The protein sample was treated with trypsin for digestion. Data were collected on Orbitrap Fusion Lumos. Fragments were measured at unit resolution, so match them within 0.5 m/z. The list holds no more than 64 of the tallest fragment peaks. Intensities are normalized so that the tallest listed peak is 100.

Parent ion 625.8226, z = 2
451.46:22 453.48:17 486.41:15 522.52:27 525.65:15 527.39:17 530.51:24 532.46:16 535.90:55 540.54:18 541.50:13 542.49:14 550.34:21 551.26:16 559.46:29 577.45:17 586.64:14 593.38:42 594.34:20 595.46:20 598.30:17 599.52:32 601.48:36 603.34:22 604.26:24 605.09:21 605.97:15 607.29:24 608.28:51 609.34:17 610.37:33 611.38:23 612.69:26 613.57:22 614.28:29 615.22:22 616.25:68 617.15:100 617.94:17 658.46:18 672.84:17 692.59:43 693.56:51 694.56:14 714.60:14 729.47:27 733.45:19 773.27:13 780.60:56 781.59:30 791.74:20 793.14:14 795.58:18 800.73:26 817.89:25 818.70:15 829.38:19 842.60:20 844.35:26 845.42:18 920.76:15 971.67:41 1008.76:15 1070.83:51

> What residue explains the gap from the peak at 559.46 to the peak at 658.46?
That is a gap of 99.00, so it matches valine (V) (residue mass 99.07).

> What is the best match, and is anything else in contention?
SNEEVVAAYLR
Reliability: 0.99

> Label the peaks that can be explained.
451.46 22 y3
453.48 17 unknown
486.41 15 unknown
522.52 27 y4
525.65 15 y9++
527.39 17 unknown
530.51 24 unknown
532.46 16 unknown
535.90 55 unknown
540.54 18 unknown
541.50 13 unknown
542.49 14 unknown
550.34 21 unknown
551.26 16 unknown
559.46 29 b5
577.45 17 unknown
586.64 14 unknown
593.38 42 y5
594.34 20 y5 13C
595.46 20 unknown
598.30 17 unknown
599.52 32 unknown
601.48 36 unknown
603.34 22 unknown
604.26 24 unknown
605.09 21 unknown
605.97 15 unknown
607.29 24 unknown
608.28 51 unknown
609.34 17 unknown
610.37 33 unknown
611.38 23 unknown
612.69 26 unknown
613.57 22 unknown
614.28 29 unknown
615.22 22 unknown
616.25 68 unknown
617.15 100 prec-H2O++
617.94 17 unknown
658.46 18 b6
672.84 17 unknown
692.59 43 y6
693.56 51 unknown
694.56 14 unknown
714.60 14 unknown
729.47 27 b7
733.45 19 unknown
773.27 13 unknown
780.60 56 unknown
781.59 30 unknown
791.74 20 y7
793.14 14 unknown
795.58 18 unknown
800.73 26 unknown
817.89 25 unknown
818.70 15 unknown
829.38 19 unknown
842.60 20 unknown
844.35 26 unknown
845.42 18 unknown
920.76 15 y8
971.67 41 unknown
1008.76 15 unknown
1070.83 51 unknown

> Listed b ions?
b5, b6 and b7.

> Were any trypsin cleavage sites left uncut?
No missed sites.